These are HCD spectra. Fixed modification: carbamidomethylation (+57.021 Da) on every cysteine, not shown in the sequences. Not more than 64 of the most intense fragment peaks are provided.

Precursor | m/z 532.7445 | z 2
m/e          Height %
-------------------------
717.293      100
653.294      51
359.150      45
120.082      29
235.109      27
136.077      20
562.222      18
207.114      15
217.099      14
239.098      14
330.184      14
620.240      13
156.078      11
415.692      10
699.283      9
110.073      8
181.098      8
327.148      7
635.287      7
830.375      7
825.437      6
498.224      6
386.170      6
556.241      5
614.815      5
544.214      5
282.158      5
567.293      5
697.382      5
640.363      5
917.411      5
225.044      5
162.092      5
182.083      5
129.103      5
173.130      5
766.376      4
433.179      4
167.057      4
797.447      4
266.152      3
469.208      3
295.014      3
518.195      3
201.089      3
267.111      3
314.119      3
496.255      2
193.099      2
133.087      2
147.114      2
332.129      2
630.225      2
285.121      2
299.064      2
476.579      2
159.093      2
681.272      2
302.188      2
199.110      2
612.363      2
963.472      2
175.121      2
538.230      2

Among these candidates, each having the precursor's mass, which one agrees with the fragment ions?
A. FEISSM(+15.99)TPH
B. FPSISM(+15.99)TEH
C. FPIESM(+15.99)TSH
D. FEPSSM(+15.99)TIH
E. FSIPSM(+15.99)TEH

E, that is, FSIPSM(+15.99)TEH.

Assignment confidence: confident
Labelled peaks: {"H immonium": 110.073, "F immonium": 120.082, "y1": 156.078, "a2": 207.114, "b2-H2O": 217.099, "b2": 235.109, "y2-H2O": 267.111, "y2": 285.121, "int PSM(+15.99)-H2O": 314.119, "y6-CH4SO++": 327.148, "b3-H2O": 330.184, "int PSM(+15.99)": 332.129, "y6++": 359.150, "y3": 386.170, "y7++": 415.692, "int PSM(+15.99)T": 433.179, "y4-CH4SO": 469.208, "y5-CH4SO": 556.241, "int PSM(+15.99)TE": 562.222, "y5": 620.240, "y6-CH4SO": 653.294, "y6-H2O": 699.283, "y6": 717.293, "y7-CH4SO": 766.376, "y7": 830.375, "y8": 917.411}